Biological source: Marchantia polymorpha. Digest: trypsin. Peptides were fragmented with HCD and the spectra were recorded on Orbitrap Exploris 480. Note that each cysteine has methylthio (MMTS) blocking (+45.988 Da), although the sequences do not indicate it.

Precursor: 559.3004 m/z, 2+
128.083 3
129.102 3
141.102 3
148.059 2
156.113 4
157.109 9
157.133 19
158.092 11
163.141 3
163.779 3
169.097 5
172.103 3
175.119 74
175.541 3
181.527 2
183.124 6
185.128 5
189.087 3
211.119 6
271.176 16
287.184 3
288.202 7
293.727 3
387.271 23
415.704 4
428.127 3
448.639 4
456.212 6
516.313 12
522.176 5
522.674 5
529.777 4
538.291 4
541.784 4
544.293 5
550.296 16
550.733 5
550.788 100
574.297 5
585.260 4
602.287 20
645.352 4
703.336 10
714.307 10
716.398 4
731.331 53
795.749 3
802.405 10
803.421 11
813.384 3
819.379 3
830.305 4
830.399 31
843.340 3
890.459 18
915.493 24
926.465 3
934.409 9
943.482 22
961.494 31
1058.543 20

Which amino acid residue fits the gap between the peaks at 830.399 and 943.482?
Delta = 113.083; match: leucine or isoleucine (L/I) (residue mass 113.084).

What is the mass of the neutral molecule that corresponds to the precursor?
Taking the proton mass 1.00728 off the m/z and then multiplying by 2 gives 1116.586 Da.

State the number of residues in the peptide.
The peptide has 10 residues.

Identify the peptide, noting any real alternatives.
1. RASSAEEVLR (prob. 99%)

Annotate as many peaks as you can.
ion	m/z
y1-H2O	157.109
y1-NH3	158.092
y1	175.119
b2-NH3	211.119
y2-NH3	271.176
a3	287.184
y2	288.202
y3	387.271
b8 2+	415.704
y4	516.313
precursor-H2O 2+	550.296
precursor-NH3 2+	550.788
a6	574.297
b6-NH3	585.260
b6	602.287
y5	645.352
a7	703.336
b7-NH3	714.307
y6	716.398
b7	731.331
a8	802.405
y7	803.421
b8	830.399
y8	890.459
a9	915.493
b9	943.482
y9	961.494